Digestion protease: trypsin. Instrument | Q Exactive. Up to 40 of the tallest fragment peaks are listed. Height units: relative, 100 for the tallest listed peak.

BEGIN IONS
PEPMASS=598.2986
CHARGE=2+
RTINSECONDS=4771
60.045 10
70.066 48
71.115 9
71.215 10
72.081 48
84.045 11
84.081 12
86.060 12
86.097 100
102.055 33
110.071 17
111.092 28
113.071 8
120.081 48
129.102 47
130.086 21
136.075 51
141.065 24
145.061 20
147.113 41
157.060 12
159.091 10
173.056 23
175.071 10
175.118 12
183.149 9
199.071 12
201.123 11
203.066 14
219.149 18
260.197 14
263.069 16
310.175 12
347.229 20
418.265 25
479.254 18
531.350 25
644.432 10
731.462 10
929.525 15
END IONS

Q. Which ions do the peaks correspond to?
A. y1 +K (147.113) | y2 +L (260.197) | y3 +S (347.229) | y4 +A (418.265) | y5 +L (531.350) | y6 +I (644.432) | y7 +S (731.462) | b2 +SD (203.066) | y1-H2O (129.102) | y1-NH3 (130.086) | y9-CH4SO (929.525) | a1 (60.045) | a2 (175.071) | imm(K-NH3) (84.081) | imm(L/I) (86.097)

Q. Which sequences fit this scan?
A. {"SDM(+15.99)DSILASLK": "secure"}

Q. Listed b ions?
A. b2.

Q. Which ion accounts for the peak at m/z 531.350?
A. The m/z 531.350 peak is y5, meaning the last 5 residues (LASLK), charge 1+.

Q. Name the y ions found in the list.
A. y1, y2, y3, y4, y5, y6 and y7.